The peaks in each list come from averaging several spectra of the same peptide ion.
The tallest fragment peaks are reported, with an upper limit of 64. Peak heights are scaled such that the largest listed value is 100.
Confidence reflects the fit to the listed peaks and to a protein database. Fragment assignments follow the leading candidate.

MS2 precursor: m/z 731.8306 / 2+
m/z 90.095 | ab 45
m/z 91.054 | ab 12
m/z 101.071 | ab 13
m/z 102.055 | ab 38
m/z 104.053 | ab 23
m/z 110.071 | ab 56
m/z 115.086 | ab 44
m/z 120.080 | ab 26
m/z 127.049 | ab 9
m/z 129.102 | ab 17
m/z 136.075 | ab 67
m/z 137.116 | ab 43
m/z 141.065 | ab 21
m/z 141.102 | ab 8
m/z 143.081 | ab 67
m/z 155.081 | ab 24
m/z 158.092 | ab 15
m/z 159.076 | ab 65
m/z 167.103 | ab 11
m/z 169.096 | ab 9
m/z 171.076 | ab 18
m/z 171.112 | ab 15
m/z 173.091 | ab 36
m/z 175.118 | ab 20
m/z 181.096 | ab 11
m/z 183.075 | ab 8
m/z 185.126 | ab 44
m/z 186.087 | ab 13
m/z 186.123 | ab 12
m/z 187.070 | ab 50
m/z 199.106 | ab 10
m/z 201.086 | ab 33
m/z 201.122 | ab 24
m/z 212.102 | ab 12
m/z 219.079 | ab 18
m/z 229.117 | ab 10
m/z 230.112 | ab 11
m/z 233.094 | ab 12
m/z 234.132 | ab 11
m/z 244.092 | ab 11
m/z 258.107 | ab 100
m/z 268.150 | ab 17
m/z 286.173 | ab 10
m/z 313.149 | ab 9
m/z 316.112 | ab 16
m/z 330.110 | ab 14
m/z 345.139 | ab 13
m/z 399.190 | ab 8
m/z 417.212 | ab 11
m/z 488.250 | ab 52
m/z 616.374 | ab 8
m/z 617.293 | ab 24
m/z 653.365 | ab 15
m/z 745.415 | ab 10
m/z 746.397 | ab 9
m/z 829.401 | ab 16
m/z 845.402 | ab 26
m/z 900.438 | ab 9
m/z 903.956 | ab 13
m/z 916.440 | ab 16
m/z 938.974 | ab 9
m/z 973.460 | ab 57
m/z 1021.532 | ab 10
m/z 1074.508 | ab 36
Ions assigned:
ion	m/z
y1 +R(+10.01)	185.126
y2 +T	286.173
y3 +M	417.212
y4 +A	488.250
y5 +E	617.293
y7 +DI	845.402
y8 +A	916.440
y9 +G	973.460
y10 +T	1074.508
b2 +AA	143.081
b3 +D	258.107
a2	115.086
a3	230.112
GAD internal	244.092
TGAD internal	345.139
imm(E)	102.055
imm(M)	104.053
Top candidate: AADMTGADIEAMTR(+10.01) - 99%
PTMs: a heavy SILAC label on R14
Formula: C51[13C]6H97N13[15N]4O23S2
Theoretical neutral mass: 1461.6467 Da
Bonds covered: 11 of 13
Taxon: Escherichia coli
Residues the ladder does not order: D8-I9

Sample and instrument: This sample is of Escherichia coli origin. Fragment ions were generated by HCD.